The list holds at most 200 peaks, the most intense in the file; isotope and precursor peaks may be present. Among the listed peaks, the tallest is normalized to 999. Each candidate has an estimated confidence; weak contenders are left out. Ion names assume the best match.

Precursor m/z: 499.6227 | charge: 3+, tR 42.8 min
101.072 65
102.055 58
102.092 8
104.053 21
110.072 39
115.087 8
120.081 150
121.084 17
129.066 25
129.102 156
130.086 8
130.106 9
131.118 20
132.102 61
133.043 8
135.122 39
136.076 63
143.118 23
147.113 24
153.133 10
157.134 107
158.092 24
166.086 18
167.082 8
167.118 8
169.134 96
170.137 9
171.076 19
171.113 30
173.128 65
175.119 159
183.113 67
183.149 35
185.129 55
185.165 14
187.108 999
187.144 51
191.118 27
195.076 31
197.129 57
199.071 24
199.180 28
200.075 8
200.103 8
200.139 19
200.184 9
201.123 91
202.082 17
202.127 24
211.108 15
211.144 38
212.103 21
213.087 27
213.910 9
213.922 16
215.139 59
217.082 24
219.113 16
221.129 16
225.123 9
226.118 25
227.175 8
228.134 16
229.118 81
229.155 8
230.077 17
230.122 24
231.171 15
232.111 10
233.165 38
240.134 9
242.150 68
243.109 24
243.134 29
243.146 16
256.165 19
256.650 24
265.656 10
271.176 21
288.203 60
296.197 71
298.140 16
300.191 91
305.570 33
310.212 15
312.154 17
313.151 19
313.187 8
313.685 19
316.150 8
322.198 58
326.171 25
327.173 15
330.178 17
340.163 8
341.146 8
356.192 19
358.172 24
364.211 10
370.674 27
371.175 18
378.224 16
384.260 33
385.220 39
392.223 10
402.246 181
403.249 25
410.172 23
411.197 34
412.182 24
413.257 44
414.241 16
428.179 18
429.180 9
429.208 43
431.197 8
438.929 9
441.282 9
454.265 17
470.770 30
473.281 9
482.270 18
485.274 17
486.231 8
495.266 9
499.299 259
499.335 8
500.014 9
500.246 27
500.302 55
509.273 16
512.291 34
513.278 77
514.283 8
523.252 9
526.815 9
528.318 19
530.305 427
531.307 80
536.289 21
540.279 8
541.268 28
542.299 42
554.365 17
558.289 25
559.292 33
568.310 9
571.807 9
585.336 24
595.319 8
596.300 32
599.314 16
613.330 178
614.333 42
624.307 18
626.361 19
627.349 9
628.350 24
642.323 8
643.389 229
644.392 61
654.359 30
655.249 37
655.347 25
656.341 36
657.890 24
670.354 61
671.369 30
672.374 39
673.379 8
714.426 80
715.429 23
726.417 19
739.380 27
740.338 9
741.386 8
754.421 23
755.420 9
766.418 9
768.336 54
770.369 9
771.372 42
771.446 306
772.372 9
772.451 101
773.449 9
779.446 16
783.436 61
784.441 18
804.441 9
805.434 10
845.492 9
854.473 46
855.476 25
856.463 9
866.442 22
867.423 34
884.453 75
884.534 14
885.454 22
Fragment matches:
y1+: 175.119
y2+: 288.203
y3+: 402.246
y4+: 530.305
y4++: 265.656
y5+: 643.389
y5++: 322.198
y6+: 714.426
y7+: 771.446
y8+: 884.534
b2+: 230.077
b3+: 358.172
b4+: 429.208
b6+: 613.330
b7+: 726.417
b8+: 783.436
b8++: 392.223
b9+: 854.473
y1-NH3+: 158.092
y2-NH3+: 271.176
y3-NH3+: 385.220
y4-H2O+: 512.291
y4-NH3+: 513.278
y5-NH3+: 626.361
y5-NH3++: 313.685
y7-NH3+: 754.421
b3-H2O+: 340.163
b3-NH3+: 341.146
b3-NH3++: 171.076
b4-H2O+: 411.197
b4-NH3+: 412.182
b6-H2O+: 595.319
b6-NH3+: 596.300
a2+: 202.082
a3+: 330.178
a6+: 585.336
internal ALG: 242.150
internal ALA: 256.165
internal ALQ: 313.187
internal LQN: 356.192
internal KALA: 384.260
Q immonium: 101.072
y3+ isotope: 403.249
y4-NH3+ isotope: 514.283
y4+ isotope: 531.307
b6+ isotope: 614.333
y5+ isotope: 644.392
y6+ isotope: 715.429
y7-NH3+ isotope: 755.420
y7+ isotope: 772.451
y7+ 2nd isotope: 773.449
b8+ isotope: 784.441
b9+ isotope: 855.476
What it could be: {"NDKALALGALQNIR": 0.99}
PTMs: none; Elemental formula: C64H113N21O20; Calculated mass: 1495.8471 Da; Matched intensity: 37%; Bond coverage: 11 of 13; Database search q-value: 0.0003; Organism: Mus musculus; Neutral mass: 1495.846 Da; Specificity: one end was not made by the enzyme

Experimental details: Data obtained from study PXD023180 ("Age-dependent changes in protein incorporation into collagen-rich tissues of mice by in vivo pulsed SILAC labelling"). This one is from Mus musculus. The sample: treatment: pulsed SILAC heavy lysine diet. For digestion, trypsin was used. Note that fragmentation was by HCD.